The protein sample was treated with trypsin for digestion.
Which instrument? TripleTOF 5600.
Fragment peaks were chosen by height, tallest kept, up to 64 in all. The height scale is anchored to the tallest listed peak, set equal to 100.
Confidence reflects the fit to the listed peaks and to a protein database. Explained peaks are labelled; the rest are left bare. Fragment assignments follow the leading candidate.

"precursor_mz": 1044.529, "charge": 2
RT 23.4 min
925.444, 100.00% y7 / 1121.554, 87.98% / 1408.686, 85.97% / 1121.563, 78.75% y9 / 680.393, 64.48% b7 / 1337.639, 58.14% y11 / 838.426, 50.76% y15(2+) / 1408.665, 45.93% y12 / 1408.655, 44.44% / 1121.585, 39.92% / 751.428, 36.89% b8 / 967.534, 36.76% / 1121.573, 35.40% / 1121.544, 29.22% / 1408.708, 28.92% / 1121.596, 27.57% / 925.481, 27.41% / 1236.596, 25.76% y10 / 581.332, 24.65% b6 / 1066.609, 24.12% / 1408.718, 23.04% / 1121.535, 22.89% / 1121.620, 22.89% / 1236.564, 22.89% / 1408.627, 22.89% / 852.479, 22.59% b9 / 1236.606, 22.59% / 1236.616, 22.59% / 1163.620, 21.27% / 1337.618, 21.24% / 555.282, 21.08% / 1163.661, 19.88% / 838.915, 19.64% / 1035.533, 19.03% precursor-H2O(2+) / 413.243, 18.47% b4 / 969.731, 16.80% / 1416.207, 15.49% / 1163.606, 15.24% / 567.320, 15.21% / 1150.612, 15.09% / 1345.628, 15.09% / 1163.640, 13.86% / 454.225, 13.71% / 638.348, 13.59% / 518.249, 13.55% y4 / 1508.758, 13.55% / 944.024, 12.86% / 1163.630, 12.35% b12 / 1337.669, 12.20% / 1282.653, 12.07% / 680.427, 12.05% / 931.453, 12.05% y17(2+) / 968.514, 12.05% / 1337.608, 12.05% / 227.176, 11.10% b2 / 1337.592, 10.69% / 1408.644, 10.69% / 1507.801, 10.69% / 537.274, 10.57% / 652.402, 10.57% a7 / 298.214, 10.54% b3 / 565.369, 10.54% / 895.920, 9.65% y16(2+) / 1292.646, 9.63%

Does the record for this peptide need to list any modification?
No reportable modification.

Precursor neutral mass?
Mass (neutral) 2087.043 Da, computed as (m/z − 1.00728) × 2.

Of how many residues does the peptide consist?
19 residues long.

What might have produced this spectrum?
LIADPAVATDPVPFYDEVR
How sure: good

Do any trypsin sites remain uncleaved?
Count: 0.

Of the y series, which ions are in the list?
y4, y7, y9, y10, y11, y12, y15, y16 and y17.

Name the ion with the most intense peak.
Peak at m/z 925.444, assigned y7: the last 7 residues (PFYDEVR), charge 1+.